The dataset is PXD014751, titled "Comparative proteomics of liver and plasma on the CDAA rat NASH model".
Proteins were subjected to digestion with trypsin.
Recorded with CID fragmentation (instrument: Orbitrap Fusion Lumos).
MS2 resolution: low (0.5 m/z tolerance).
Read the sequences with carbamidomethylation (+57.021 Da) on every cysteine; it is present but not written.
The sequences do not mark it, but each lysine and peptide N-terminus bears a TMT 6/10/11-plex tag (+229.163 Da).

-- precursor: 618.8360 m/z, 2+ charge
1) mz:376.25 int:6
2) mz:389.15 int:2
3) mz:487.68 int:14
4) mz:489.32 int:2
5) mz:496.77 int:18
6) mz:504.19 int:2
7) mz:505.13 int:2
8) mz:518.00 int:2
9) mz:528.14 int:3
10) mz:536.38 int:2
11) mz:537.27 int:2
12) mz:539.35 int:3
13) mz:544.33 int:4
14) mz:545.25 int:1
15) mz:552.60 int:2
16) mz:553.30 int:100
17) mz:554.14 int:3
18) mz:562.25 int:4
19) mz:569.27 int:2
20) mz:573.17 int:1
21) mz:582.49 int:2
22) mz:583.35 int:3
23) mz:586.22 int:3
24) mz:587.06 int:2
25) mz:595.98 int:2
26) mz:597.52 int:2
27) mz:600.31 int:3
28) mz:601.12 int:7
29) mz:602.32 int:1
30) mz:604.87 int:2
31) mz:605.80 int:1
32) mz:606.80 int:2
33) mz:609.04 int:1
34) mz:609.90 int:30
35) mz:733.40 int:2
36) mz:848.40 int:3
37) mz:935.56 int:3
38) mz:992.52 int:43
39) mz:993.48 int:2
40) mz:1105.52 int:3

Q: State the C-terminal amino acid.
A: Leucine or isoleucine (L/I).

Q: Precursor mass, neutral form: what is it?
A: Result 1235.657 Da; calc: (m/z − 1.00728) × 2.

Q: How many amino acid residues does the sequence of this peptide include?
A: The peptide is 9 residues long.

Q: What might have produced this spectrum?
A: VQEFDSGLL, firm, 99%

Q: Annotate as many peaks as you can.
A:
b3	586.22
precursor-H2O++	609.90
b4	733.40
b5	848.40
b6	935.56
b7	992.52
b7 iso1	993.48
b8	1105.52

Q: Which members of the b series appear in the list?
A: b3, b4, b5, b6, b7 and b8.

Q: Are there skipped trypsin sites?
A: Missed sites: 0.

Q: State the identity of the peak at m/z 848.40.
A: The signal at m/z 848.40 is annotated b5: the first 5 residues (VQEFD), charge 1+.

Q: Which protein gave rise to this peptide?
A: AT-rich interaction domain 1A (Arid1a, D4A3E3), residues 1840 to 1848.